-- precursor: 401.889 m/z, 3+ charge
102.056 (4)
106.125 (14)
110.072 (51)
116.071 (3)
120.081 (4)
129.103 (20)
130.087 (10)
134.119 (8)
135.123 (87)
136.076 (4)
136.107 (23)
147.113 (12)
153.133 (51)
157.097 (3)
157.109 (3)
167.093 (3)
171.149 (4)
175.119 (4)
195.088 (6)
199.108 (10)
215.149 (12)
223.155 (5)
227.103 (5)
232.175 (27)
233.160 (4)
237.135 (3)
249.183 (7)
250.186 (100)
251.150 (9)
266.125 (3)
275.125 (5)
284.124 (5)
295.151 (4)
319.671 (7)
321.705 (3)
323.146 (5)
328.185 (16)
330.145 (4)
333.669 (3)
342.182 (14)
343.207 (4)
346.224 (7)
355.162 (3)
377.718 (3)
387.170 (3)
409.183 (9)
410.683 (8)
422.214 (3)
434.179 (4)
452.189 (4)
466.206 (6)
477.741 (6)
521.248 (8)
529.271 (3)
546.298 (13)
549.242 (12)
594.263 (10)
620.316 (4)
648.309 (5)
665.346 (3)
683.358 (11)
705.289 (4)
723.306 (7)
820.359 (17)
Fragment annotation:
153.133,y1 +K(+6.02)
250.186,y2 +P
232.175,b2 +K(+6.02)P
546.298,b6
683.358,b7 +H
342.182,b7^2+
477.741,b10^2+ +VGD
135.123,y1-H2O
136.107,y1-NH3
233.160,y2-NH3
215.149,b2-NH3
343.207,b3-H2O
529.271,b6-NH3
665.346,b7-H2O
333.669,b7-NH3^2+
129.103,int(VG-CO)
157.097,int(VG)
167.093,int(GH-CO)
195.088,int(GH)
199.108,int(PE-CO)
227.103,int(PE)
237.135,int(HV)
266.125,int(AGH)
284.124,int(PEG)
323.146,int(GAGH)
355.162,int(PEGA)
409.183,int(HVGD)
549.242,int(PEGAGH)
102.056,imm. E
110.072,imm. H
Likeliest peptide: K(+6.02)PEGAGHVGDPK(+6.02)
Certainty: weak
Precursor neutral mass: 1202.645 Da

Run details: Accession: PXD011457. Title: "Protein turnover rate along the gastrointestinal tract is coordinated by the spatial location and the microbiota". Sample organism: Mus musculus. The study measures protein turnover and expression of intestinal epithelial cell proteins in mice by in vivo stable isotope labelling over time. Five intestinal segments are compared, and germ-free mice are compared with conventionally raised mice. Experimental condition: treatment: germ-free. The digesting enzyme was trypsin. Acquired with HCD fragmentation.